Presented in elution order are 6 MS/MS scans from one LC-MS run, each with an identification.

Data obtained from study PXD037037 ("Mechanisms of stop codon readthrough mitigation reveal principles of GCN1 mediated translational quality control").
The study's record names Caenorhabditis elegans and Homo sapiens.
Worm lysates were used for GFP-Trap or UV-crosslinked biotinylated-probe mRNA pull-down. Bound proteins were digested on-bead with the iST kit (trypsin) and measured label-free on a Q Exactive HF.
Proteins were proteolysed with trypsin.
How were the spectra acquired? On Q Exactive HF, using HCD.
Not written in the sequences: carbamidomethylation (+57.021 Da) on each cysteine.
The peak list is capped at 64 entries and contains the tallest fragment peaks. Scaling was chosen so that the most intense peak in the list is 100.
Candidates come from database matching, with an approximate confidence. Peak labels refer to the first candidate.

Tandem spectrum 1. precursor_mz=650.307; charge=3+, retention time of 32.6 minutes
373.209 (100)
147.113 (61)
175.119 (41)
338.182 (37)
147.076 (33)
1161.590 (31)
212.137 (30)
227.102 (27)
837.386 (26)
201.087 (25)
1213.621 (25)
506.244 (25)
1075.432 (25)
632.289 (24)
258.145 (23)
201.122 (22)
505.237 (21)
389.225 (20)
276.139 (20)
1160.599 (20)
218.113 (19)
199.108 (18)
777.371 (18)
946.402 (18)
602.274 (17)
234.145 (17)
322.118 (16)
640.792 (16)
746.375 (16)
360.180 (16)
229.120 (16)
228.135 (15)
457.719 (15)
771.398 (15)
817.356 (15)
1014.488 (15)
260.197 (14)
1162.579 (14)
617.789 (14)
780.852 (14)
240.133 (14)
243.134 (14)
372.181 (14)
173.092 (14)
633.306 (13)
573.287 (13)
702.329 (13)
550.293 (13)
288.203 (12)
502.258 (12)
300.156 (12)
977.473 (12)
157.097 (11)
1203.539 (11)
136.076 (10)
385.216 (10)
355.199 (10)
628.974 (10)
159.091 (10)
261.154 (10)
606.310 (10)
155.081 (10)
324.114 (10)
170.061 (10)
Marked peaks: 147.113 y1 +K, 373.209 y3 +PE, 502.258 y4 +E, 573.287 y5 +A, 702.329 y6 +E, 817.356 y7 +D, 946.402 y8 +E, 1075.432 y9 +E, 1203.539 y10 +K, 602.274 y10++, 780.852 y13++ +EEV, 276.139 b2 +M[Oxidation]K, 389.225 b3 +I, 746.375 b6 +EEV, 837.386 b14++, 258.145 y2-H2O, 355.199 y3-H2O, 628.974 parent-CH4SO+++
Best candidate: M[Oxidation]KIEEVKEEDEAEPEK
ID confidence: firm
Not ruled out: -
Mods: oxidation on M1; Molecular formula: C81H133N19O34S; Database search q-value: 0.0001

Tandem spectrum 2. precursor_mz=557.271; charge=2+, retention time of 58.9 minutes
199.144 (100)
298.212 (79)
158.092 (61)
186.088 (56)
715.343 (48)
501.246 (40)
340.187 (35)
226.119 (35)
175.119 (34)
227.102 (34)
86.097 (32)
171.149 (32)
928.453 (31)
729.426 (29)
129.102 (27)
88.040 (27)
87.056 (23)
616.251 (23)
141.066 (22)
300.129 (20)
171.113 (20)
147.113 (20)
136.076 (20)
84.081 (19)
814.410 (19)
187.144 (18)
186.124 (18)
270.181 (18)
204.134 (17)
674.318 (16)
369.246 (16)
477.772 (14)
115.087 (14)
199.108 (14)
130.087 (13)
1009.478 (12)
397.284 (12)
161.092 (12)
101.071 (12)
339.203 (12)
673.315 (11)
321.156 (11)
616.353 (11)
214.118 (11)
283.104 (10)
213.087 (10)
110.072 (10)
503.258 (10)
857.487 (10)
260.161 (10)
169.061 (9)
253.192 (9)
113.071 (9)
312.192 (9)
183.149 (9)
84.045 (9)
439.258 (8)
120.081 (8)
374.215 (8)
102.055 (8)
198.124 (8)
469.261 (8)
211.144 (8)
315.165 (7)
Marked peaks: 175.119 y1 +R, 501.246 y3 +YY, 715.343 y5 +VD, 814.410 y6 +V, 928.453 y7 +N, 186.088 b2 +NA, 300.129 b3 +N, 321.156 y2-NH3, 169.061 b2-NH3, 283.104 b3-NH3, 87.056 a1, 158.092 a2, 88.040 imm D, 136.076 imm Y
Best candidate: NANVVDYYR
ID confidence: firm
Not ruled out: -
Mods: none; Molecular formula: C49H72N14O16; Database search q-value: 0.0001

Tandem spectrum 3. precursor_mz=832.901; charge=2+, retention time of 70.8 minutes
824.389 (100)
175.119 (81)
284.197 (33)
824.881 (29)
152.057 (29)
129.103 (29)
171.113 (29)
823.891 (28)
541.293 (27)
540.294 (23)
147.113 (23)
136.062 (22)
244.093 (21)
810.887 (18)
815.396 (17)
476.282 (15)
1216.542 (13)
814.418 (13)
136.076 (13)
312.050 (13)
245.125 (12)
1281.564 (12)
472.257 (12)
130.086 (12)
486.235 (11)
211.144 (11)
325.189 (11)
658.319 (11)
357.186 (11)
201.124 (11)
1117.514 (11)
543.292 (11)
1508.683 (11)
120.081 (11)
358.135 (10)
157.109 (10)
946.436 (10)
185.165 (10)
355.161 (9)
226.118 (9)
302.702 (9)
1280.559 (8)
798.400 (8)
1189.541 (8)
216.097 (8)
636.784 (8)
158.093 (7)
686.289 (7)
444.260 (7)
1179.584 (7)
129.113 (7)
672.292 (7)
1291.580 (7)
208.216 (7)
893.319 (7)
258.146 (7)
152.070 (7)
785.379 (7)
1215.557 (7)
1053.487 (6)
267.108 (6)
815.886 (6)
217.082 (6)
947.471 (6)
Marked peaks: 175.119 y1 +R, 476.282 y4 +TLS, 947.471 y8, 1179.584 y10 +MT, 1508.683 y13 +AEE, 357.186 b3 +RAE, 486.235 b4 +E, 946.436 b8, 157.109 y1-H2O, 158.093 y1-NH3, 245.125 y2-NH3, 1291.580 y11-NH3, 636.784 b11-H2O++, 129.113 a1, 823.891 parent-H2O++, 824.389 parent-NH3++
Best candidate: RAEEMTDLNETLSR
ID confidence: firm
Not ruled out: -
Mods: none; Molecular formula: C66H113N21O27S; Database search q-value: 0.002

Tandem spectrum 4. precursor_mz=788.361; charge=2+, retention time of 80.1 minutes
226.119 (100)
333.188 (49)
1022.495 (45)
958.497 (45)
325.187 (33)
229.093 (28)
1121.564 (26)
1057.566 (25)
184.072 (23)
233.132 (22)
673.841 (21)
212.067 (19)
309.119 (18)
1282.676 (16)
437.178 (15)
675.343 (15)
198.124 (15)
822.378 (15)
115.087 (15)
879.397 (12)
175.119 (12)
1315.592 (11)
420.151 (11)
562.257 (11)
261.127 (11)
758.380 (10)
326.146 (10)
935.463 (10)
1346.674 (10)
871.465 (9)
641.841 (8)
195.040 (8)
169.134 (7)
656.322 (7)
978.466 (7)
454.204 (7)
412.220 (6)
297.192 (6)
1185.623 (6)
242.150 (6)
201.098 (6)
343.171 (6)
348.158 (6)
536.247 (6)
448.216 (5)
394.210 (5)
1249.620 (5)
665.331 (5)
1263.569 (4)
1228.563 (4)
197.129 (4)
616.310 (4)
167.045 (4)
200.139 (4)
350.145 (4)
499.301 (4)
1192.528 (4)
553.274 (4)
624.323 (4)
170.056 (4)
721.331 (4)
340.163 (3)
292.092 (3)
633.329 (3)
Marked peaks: 175.119 y1 +R, 822.378 y7, 879.397 y8 +G, 978.466 y9 +V, 1228.563 y11 +SY, 1315.592 y12 +S, 261.127 b2 +M[Oxidation]I, 348.158 b3 +S, 562.257 y5-NH3, 197.129 b2-CH4SO, 633.329 b6-CH4SO, 233.132 a2
Best candidate: M[Oxidation]ISSYVGENGEFAR
ID confidence: good
Not ruled out: -
Mods: oxidation on M1; Molecular formula: C67H102N18O24S; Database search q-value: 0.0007
Likely co-fragmented peptide: NNPQVSLM[Oxidation]LNDGTR, 2+, precursor 787.88. Ions: 229.093 b2, 326.146 b3, 333.188 y3, 448.216 y4, 454.204 b4, 553.274 b5, 675.343 y6, 935.463 y8, 1022.495 y9, 1121.564 y10, 1249.620 y11, 1346.674 y12

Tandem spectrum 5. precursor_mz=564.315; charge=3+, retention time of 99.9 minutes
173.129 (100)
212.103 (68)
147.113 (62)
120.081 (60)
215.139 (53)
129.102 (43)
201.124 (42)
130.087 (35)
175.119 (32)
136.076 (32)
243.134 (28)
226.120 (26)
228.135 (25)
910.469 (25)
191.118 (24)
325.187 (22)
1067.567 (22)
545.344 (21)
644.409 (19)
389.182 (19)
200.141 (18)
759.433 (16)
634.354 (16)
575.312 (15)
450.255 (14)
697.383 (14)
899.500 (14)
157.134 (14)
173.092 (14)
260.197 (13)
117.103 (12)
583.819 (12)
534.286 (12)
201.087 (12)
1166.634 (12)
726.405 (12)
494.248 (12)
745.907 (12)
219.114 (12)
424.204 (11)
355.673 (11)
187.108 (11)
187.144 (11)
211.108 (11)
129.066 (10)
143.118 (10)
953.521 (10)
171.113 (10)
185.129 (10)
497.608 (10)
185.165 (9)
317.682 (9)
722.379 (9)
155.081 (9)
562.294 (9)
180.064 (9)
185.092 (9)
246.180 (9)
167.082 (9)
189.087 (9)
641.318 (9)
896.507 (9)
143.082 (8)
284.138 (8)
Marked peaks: 175.119 y1 +R, 545.344 y5, 644.409 y6 +V, 759.433 y7 +D, 896.507 y8 +H, 953.521 y9 +G, 1067.567 y10 +N, 534.286 y10++, 1166.634 y11 +V, 583.819 y11++, 697.383 y13++ +NI, 745.907 y14++ +P, 497.608 y14+++, 201.124 b2 +TV, 575.312 y11-NH3++, 173.129 a2, 325.187 int(PNI)
Best candidate: TVPNIVNGHDVGVLTR
ID confidence: firm
Not ruled out: -
Mods: none; Molecular formula: C73H123N23O23; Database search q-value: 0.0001

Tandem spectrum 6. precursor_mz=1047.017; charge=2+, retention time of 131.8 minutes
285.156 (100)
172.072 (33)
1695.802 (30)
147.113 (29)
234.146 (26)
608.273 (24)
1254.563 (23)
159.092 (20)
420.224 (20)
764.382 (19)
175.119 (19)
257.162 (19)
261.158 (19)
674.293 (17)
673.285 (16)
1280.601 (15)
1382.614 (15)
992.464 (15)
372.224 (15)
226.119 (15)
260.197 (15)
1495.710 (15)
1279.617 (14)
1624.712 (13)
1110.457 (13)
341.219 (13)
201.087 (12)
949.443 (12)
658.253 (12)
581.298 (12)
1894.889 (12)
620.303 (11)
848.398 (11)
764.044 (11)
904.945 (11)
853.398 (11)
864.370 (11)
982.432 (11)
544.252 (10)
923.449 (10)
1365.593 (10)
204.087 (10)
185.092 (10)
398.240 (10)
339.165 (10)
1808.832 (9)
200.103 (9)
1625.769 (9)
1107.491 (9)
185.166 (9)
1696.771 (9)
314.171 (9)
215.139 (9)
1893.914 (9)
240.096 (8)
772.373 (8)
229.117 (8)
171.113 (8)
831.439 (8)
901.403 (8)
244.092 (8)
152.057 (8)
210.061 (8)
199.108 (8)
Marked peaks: 147.113 y1 +K, 234.146 y2 +S, 420.224 y3 +W, 620.303 y5 +AE, 864.370 y7 +ED, 992.464 y8 +K, 1107.491 y9 +D, 1254.563 y10 +F, 1382.614 y11 +Q, 1495.710 y12 +L, 1695.802 y14 +AE, 848.398 y14++, 904.945 y15++ +I, 172.072 b2 +NG, 285.156 b3 +L, 398.240 b4 +I, 1365.593 y11-NH3, 581.298 b6-NH3, 257.162 a3, 171.113 int(GL), 201.087 int(AE), 314.171 int(IAE), 159.092 imm W
Best candidate: NGLIAELQFDKEDAEWSK
ID confidence: firm
Not ruled out: -
Mods: none; Molecular formula: C93H141N23O32; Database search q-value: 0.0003